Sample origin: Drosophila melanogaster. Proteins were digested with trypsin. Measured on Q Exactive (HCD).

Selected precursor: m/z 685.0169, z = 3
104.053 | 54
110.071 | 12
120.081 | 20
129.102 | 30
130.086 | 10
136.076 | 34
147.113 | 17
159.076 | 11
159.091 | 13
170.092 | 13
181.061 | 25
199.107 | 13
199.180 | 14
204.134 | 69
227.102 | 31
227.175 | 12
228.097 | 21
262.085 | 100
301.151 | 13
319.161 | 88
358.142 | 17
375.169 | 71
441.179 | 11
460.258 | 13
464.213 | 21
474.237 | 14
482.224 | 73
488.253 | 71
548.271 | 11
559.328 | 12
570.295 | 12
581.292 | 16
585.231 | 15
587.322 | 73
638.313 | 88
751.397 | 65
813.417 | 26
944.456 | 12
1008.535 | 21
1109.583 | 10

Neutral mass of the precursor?
Take the m/z, subtract 1.00728, multiply what remains by 3, and you get 2052.029 Da.

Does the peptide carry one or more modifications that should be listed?
Yes, it carries oxidation on M2 and deamidation on N17.

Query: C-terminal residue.
Lysine (K).

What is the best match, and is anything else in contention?
NM(+15.99)IIVPEMTGSIIGVYN(+0.98)GK, confident

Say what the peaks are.
mz,ion
147.113,y1
204.134,y2
319.161,y3
482.224,y4
581.292,y5
638.313,y6
751.397,y7
1008.535,y10
1109.583,y11
262.085,b2
375.169,b3
488.253,b4
587.322,b5
813.417,b7
944.456,b8
129.102,y1-18
130.086,y1-17
301.151,y3-18
464.213,y4-18
358.142,b3-17
570.295,b5-17
460.258,a4
559.328,a5
159.076,internal-TG
199.107,internal-PE-28
199.180,internal-II-28
227.102,internal-PE
227.175,internal-II
104.053,imm. M
136.076,imm. Y

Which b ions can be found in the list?
b2, b3, b4, b5, b7 and b8.

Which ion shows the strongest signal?
At m/z 262.085: b2, corresponding to the first 2 residues (NM), charge 1+.

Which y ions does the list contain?
y1, y2, y3, y4, y5, y6, y7, y10 and y11.